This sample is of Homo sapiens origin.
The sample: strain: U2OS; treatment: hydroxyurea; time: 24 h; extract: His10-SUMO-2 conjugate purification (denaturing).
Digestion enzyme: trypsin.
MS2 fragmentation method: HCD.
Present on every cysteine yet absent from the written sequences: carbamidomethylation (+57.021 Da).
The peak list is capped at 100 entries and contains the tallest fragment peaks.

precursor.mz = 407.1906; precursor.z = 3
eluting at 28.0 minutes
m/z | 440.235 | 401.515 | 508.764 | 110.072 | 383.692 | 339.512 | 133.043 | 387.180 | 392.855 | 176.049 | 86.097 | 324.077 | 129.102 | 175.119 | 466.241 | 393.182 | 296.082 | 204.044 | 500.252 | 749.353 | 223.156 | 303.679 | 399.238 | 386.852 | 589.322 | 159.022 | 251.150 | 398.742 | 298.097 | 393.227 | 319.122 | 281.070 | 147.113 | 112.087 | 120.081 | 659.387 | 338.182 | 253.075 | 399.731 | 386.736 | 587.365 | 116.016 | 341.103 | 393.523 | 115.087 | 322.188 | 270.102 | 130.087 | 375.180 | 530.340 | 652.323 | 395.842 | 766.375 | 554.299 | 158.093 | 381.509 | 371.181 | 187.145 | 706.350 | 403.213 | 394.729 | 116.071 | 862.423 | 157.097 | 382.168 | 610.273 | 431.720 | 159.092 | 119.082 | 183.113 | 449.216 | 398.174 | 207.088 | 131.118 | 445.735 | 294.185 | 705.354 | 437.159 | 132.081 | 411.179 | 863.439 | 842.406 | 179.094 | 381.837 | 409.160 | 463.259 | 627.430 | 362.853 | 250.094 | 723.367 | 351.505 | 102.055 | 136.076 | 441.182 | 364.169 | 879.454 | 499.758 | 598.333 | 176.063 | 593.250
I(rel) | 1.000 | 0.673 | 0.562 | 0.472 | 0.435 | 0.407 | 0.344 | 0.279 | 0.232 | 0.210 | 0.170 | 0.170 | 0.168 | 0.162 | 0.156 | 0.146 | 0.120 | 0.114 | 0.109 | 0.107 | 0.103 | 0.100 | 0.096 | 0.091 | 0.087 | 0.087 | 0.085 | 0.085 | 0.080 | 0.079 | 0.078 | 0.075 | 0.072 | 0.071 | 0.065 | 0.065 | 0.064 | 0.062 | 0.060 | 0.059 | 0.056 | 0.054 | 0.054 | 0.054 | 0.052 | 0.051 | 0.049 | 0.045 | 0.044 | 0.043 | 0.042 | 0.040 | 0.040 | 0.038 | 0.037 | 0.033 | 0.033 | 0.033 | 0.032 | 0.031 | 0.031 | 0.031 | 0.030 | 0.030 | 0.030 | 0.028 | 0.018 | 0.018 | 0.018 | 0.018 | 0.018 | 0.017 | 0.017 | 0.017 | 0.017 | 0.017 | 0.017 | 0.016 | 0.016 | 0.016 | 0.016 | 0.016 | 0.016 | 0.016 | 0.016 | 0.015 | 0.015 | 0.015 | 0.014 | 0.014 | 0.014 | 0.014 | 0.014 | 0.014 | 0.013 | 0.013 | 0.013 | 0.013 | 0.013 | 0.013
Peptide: (+43.01)-CHLCGRAFR [high]
PTMs: carbamylation on the N-terminus
Elemental formula: C49H78N20O13S2
Calculated mass: 1218.5499 Da
Precursor mass error: +0.1 ppm
Backbone bonds with an ion: 7 of 8
Protein: Transcriptional repressor CTCF (CTCF, P49711)
Fragment ions:
86.097  imm. L/I
110.072  imm. H
112.087  imm. R-NH3
120.081  imm. F
133.043  imm. C(cam)
158.093  y1-NH3+
175.119  y1+
176.049  a1+
204.044  b1+
223.156  internal-HL-CO
251.150  internal-HL
303.679  y5++
322.188  y2+
339.512  y8+++
341.103  b2+
375.180  y6-NH3++
383.692  y6++
393.227  y3+
401.515  p-NH3+++
411.179  internal-HLC
431.720  y7-NH3++
440.235  y7++
441.182  b7-NH3++
500.252  y8-NH3++
508.764  y8++
589.322  y5-NH3+
749.353  y6-NH3+
766.375  y6+
879.454  y7+